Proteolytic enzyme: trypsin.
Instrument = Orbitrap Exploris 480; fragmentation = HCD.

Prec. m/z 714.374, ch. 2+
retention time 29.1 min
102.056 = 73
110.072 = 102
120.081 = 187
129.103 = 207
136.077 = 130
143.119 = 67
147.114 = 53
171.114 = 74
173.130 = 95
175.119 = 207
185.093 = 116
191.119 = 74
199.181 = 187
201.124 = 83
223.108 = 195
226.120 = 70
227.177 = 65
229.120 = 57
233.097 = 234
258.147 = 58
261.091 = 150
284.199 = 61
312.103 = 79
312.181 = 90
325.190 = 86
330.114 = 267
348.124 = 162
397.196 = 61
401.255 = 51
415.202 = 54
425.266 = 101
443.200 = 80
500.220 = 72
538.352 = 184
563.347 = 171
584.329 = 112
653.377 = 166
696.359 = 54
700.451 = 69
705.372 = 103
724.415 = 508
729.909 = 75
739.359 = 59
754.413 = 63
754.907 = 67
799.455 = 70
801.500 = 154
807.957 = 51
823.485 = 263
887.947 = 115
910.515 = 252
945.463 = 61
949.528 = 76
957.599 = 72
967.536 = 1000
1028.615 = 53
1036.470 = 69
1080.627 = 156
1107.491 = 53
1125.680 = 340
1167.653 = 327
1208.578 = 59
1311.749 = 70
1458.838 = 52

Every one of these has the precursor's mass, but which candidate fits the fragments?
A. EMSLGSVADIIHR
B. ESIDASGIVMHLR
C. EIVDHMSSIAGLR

EMSLGSVADIIHR, labeled A. Ion types: b and y; matched: 14 for A, 2 for B and 1 for C.

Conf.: near certain
Assigned peaks:
102.06  a(1)
110.07  imm. H
143.12  int LG-CO
171.11  int LG
173.13  int SL-CO
175.12  y(1)
201.12  int SL
229.12  int DI
233.10  a(2)
258.15  int SLG
261.09  b(2)
312.18  y(2)
330.11  b(3)-H2O
348.12  b(3)
425.27  y(3)
443.20  b(4)-H2O
500.22  b(5)-H2O
538.35  y(4)
584.33  y(11)++
653.38  y(5)
705.37  precursor-H2O++
724.42  y(6)
823.49  y(7)
910.52  y(8)
949.53  y(9)-H2O
967.54  y(9)
1080.63  y(10)
1167.65  y(11)
Probably co-isolated: LLGATAGVFGEPAGVTGVAGLKR/3 at m/z 714.41, with b(2) 227.18, b(3) 284.20, y(7) 700.45, y(8) 801.50, y(12) 1125.68, y(14) 1311.75